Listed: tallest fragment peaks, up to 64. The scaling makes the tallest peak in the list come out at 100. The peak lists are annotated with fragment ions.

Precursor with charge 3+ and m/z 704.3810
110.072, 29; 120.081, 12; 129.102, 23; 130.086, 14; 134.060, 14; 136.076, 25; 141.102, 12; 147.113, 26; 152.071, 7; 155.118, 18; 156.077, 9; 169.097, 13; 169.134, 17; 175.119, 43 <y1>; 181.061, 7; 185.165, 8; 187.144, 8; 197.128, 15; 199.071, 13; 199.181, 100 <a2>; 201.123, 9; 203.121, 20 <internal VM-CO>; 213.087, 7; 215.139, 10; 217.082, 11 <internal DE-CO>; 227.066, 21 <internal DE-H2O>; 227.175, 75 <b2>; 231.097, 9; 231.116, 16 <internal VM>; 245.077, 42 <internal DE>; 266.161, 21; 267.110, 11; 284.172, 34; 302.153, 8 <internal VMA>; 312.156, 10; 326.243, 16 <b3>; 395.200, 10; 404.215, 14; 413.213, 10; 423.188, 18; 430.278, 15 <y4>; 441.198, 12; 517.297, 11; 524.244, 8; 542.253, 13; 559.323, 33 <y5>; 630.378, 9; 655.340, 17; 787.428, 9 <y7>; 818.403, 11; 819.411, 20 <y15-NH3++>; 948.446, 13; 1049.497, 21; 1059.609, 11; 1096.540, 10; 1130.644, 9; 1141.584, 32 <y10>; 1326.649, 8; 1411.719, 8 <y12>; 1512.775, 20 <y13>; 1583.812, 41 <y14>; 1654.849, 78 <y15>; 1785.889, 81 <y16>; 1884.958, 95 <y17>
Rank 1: LIVMAATNRPQELDEAALR
Confidence in the match: 99%
Chemical formula: C90H155N27O29S | Precursor error: +0.3 ppm | Neutral mass: 2110.121 Da

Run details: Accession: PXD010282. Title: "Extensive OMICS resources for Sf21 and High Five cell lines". Species in the dataset: Spodoptera frugiperda and Trichoplusia ni. Conditions of this sample: strain: Sf21; material: cells; extract: tryptic peptides, high pH reversed-phase prefractionated; method: MaxQuant Andromeda peak list, HCD FTMS. Peptides were produced with trypsin as the protease. Multiply charged fragments may be listed at their singly charged m/z, since the data were charge-deconvoluted.